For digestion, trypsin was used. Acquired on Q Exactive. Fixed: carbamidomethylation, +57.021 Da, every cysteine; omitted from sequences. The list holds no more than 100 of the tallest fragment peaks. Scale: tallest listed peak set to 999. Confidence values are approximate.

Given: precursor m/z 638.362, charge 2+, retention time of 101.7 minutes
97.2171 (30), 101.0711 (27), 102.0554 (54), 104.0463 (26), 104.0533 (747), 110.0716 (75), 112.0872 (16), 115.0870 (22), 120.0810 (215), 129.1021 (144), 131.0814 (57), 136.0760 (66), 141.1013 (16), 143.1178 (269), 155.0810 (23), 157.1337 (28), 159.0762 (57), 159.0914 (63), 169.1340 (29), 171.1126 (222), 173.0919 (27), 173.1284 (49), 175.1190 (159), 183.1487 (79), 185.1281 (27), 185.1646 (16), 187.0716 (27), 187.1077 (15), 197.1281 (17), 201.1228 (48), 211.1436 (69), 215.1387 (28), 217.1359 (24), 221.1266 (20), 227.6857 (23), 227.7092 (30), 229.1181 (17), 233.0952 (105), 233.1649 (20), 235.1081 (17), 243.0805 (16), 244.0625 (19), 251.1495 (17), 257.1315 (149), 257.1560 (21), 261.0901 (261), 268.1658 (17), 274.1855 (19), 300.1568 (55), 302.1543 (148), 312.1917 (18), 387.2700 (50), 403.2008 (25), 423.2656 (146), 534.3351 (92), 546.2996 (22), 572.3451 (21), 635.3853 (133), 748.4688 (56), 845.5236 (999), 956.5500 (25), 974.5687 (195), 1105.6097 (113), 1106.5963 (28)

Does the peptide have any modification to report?
Modifications to report: none.

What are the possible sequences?
GLMEPLTFLVR (confident)

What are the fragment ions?
* 175.1190 = y1 +R
* 274.1855 = y2 +V
* 387.2700 = y3 +L
* 534.3351 = y4 +F
* 635.3853 = y5 +T
* 748.4688 = y6 +L
* 845.5236 = y7 +P
* 423.2656 = y7++
* 974.5687 = y8 +E
* 1105.6097 = y9 +M
* 171.1126 = b2 +GL
* 302.1543 = b3 +M
* 257.1560 = y2-NH3
* 956.5500 = y8-H2O
* 143.1178 = a2
* 183.1487 = int(PL-CO)
* 197.1281 = int(LT-H2O)
* 211.1436 = int(PL)
* 215.1387 = int(LT)
* 233.0952 = int(ME-CO)
* 243.0805 = int(ME-H2O)
* 261.0901 = int(ME)
* 312.1917 = int(PLT)
* 572.3451 = int(PLTFL)
* 102.0554 = imm. E
* 104.0533 = imm. M
* 112.0872 = imm. R-NH3
* 120.0810 = imm. F